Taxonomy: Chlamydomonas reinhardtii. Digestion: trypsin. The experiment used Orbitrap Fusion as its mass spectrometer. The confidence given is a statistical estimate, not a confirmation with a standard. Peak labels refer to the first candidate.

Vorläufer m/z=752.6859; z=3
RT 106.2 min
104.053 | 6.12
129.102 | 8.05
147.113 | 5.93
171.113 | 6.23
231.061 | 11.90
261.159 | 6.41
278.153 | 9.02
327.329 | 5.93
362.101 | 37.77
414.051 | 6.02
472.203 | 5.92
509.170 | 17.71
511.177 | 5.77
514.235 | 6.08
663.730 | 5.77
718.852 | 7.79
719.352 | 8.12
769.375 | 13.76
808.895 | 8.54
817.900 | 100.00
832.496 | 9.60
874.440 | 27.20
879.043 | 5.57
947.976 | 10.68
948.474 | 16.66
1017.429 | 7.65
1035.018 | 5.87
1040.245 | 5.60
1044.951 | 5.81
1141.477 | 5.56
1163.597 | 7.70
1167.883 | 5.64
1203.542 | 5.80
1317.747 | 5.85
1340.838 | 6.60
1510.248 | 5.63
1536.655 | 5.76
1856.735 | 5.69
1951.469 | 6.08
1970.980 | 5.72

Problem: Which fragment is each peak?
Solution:
y1 147.113
y2 278.153
y7 832.496
y10 1163.597
y13++ 718.852
y14++ 769.375
y15++ 817.900
y16++ 874.440
y17++ 947.976
b2 231.061
b3 362.101
b4 509.170
y1-H2O 129.102
y15-H2O++ 808.895
internal FL 261.159
internal PTGTD 472.203
immonium M 104.053
y13++ iso1 719.352
y17++ iso1 948.474

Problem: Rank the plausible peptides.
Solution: DDMFLPTGTDESDKLAEIMK, high, 99%

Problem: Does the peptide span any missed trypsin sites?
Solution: Yes, 1; the enzyme did not cut after K14.

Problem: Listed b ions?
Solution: b2, b3 and b4.